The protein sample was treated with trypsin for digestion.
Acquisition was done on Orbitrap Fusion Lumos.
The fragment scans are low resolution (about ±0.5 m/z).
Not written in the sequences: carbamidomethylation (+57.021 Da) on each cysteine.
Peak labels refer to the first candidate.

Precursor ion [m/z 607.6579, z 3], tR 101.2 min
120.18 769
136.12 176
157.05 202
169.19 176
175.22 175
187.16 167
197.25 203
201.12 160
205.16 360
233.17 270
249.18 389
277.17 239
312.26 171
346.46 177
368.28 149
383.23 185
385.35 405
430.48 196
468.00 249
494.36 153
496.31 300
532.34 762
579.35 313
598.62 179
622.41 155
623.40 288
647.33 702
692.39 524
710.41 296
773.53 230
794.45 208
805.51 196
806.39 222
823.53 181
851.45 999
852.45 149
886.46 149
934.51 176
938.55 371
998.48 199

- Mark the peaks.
  y1+ = 175.22, y3+ = 385.35, y4+ = 532.34, y5+ = 647.33, y6+ = 794.45, y7+ = 851.45, y8+ = 998.48, y14++ = 806.39, b5+ = 496.31, b7+ = 710.41, b8+ = 823.53, y1-H2O+ = 157.05, y3-NH3+ = 368.28, b7-H2O+ = 692.39, b8-H2O+ = 805.51, F immonium = 120.18, y7+ isotope = 852.45

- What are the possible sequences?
  LPVDALTLM(ox)GFDFPLR
Est. probability: 99%

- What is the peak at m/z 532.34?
  You are looking at y4+ at m/z 532.34, which corresponds to the last 4 residues (FPLR), charge 1+.

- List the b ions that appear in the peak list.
  b5, b7 and b8.

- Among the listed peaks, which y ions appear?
  y1, y3, y4, y5, y6, y7, y8 and y14.